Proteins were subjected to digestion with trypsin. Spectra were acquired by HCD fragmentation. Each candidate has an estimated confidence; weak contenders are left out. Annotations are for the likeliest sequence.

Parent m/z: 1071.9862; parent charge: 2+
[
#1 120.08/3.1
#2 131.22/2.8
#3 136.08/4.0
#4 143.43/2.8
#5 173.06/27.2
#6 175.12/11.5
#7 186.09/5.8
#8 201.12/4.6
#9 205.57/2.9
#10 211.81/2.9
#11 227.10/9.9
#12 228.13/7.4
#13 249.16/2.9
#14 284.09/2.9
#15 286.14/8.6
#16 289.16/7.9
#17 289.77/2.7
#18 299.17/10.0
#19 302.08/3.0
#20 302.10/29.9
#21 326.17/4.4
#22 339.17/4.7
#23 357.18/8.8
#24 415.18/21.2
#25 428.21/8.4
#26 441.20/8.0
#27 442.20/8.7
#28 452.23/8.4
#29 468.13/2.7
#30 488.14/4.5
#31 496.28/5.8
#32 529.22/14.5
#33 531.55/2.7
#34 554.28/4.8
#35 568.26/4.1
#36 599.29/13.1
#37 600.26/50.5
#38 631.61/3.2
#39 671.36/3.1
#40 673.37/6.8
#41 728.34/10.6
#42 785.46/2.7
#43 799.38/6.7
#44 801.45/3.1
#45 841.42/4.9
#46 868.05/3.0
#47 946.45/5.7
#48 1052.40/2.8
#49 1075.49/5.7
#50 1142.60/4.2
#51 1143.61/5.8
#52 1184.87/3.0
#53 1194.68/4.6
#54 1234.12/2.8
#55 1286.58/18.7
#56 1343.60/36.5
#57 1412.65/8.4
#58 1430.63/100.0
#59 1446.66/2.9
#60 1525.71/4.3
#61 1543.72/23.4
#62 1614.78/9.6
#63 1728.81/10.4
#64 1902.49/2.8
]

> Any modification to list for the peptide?
Yes, as follows: carbamylation on the N-terminus.

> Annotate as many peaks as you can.
175.12 (y1+) | 289.16 (y2+) | 452.23 (y3+) | 599.29 (y4+) | 728.34 (y5+) | 799.38 (y6+) | 1075.49 (y8+) | 1286.58 (y10+) | 1343.60 (y11+) | 1430.63 (y12+) | 1543.72 (y13+) | 1728.81 (y15+) | 173.06 (b1+) | 302.10 (b2+) | 415.18 (b3+) | 529.22 (b4+) | 600.26 (b5+) | 1525.71 (y13-H2O+) | 284.09 (b2-H2O+) | 186.09 (int. NA) | 201.12 (int. IS) | 228.13 (int. LN) | 299.17 (int. LNA) | 339.17 (int. ELN-H2O) | 357.18 (int. ELN) | 428.21 (int. ELNA) | 120.08 (Imm-F) | 136.08 (Imm-Y)

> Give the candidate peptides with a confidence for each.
{"[Carbamyl]-EELNAISGPNEFAEFYNR": "99%"}

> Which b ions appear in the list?
b1, b2, b3, b4 and b5.

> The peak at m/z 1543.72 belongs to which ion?
Ion y13+ is the peak at m/z 1543.72: the last 13 residues (ISGPNEFAEFYNR), charge 1+.

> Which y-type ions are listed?
y1, y2, y3, y4, y5, y6, y8, y10, y11, y12, y13 and y15.